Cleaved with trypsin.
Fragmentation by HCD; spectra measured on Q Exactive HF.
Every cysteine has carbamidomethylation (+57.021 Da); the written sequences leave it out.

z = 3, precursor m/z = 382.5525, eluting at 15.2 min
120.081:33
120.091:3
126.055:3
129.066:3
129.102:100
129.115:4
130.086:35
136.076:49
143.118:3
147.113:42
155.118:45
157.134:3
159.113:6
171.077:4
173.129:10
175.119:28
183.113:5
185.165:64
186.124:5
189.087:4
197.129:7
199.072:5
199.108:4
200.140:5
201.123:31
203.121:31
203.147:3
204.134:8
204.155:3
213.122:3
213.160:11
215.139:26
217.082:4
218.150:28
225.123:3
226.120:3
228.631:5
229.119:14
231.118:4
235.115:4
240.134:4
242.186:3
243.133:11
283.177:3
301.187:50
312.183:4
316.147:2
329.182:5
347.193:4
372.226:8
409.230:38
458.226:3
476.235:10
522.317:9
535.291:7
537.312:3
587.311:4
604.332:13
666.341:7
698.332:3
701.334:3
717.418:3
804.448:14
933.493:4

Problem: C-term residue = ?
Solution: Lysine, symbol K.

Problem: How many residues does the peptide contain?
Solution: 10 amino acid residues.

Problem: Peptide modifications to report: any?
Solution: No reportable modification.

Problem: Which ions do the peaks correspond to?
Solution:
129.102 y1-H2O+
130.086 y1-NH3+
147.113 y1+
185.165 a2+
200.140 y2-H2O+
201.123 y2-NH3+
213.160 b2+
218.150 y2+
329.182 y3-H2O+
347.193 y3+
458.226 y4-H2O+
476.235 y4+
587.311 y5-NH3+
604.332 y5+
717.418 y6+
804.448 y7+
933.493 y8+

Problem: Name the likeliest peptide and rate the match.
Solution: LVESLKEEAK
Assignment confidence: 99%
Could also be: none

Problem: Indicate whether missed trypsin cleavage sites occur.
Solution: The chain stayed uncut after K6, which makes 1.